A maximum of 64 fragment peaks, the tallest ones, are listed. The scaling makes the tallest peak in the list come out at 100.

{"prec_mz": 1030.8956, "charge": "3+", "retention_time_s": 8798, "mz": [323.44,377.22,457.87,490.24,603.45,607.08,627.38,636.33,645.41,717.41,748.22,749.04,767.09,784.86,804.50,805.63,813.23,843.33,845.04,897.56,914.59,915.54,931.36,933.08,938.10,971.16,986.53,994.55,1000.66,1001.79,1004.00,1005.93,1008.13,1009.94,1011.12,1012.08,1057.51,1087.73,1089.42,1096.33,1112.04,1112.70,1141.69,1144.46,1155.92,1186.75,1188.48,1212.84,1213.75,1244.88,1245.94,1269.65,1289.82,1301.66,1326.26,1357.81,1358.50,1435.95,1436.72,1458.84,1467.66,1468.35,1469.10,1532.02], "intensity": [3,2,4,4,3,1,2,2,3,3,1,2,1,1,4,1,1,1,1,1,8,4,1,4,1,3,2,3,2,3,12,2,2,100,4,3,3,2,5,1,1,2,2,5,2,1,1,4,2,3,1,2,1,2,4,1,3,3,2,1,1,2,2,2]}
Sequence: [+229.1629]-FLLNSPWTTIEAM[+15.9949]EANLPGDLK[+229.1629]R
Posterior probability: 0.99
Calculated monoisotopic mass: 3089.6625 Da; Error: +0.8 ppm; Matched intensity: 18%; Bonds covered: 8 of 22; Neutral mass: 3089.665 Da; Stretches of unproven order: F1-L2, P6-E11, A12-E14, A15-L17, P18-D20, L21-R23
Peak annotations: 323.44 = y3^2, 914.59 = y6, 457.87 = y6^2, 1212.84 = y9, 1244.88 = y20^2, 490.24 = b2, 603.45 = b3, 717.41 = b4, 804.50 = b5, 1532.02 = b11, 627.38 = y3-H2O, 805.63 = b5 iso1, 915.54 = y6 iso1, 1213.75 = y9 iso1

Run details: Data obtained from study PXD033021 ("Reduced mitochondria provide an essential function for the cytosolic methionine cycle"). Taxonomy: Paratrimastix pyriformis. Conditions of this sample: material: cells; tmt channels: differential centrifugation subcellular fractions (LOPIT). Enzymatic digestion was performed using trypsin. Fragmentation was carried out by CID, with Orbitrap Fusion as the instrument. Fragments were measured at unit resolution, so match them within 0.5 m/z.